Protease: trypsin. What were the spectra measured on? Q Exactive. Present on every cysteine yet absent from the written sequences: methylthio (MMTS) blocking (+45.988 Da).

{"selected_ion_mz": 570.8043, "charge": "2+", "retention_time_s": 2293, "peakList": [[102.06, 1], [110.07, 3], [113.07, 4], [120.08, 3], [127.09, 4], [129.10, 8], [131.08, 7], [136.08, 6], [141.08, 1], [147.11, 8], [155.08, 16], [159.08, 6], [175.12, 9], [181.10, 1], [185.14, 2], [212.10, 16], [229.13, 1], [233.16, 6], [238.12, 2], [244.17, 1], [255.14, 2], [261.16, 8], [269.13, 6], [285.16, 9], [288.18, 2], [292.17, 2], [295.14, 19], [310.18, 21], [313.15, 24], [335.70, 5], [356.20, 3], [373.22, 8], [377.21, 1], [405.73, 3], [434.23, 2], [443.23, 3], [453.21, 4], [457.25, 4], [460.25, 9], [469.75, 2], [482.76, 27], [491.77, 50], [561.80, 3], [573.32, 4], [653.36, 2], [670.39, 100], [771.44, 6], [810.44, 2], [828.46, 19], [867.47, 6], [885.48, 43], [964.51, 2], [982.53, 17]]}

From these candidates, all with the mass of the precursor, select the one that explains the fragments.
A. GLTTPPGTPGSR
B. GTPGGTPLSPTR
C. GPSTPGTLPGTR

Answer: B

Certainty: 99%
Interpreted peaks: 127.09: int(PG-CO), 131.08: a2+, 155.08: int(PG), 159.08: b2+, 175.12: y1+, 212.10: int(PGG), 238.12: b3-H2O+, 285.16: a4+, 295.14: b4-H2O+, 313.15: b4+, 335.70: y6++, 356.20: y3-NH3+, 373.22: y3+, 377.21: y7-H2O++, 405.73: y8-H2O++, 434.23: y9-H2O++, 443.23: y4-NH3+, 453.21: b6-H2O+, 460.25: y4+, 482.76: y10-H2O++, 491.77: y10++, 561.80: parent-H2O++, 653.36: y6-NH3+, 670.39: y6+, 771.44: y7+, 828.46: y8+, 867.47: y9-H2O+, 885.48: y9+, 982.53: y10+